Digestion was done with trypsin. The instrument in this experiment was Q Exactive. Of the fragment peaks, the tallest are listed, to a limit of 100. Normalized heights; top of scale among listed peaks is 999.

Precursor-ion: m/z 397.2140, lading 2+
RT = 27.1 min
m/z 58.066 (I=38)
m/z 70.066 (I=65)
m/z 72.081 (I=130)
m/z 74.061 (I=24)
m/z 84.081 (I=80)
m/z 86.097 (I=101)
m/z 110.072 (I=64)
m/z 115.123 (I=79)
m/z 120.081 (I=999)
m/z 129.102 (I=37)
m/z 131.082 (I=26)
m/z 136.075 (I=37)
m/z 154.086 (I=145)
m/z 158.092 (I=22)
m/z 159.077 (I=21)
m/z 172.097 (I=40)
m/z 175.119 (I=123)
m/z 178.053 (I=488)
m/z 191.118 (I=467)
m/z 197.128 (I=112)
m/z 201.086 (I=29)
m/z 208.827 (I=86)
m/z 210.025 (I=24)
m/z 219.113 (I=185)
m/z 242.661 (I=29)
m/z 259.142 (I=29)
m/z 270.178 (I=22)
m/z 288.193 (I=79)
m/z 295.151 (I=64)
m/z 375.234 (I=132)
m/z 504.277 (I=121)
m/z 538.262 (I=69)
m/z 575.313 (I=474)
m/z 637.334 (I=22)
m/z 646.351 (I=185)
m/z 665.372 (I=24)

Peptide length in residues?
The peptide has 7 residues.

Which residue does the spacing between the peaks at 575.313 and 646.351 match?
A gap of 71.038 fits alanine (A), residue mass 71.037.

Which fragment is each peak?
120.08 = F immonium, 575.31 = y5, 191.12 = a2, 219.11 = b2, 646.35 = y6, 375.23 = y3, 72.08 = V immonium, 175.12 = y1, 504.28 = y4, 201.09 = internal AE, 259.14 = y2-17, 74.06 = T immonium, 158.09 = y1-17

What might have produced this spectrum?
1. FAAEVTR (0.99)

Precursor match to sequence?
Calc. m/z 397.2138, error +0.6 ppm.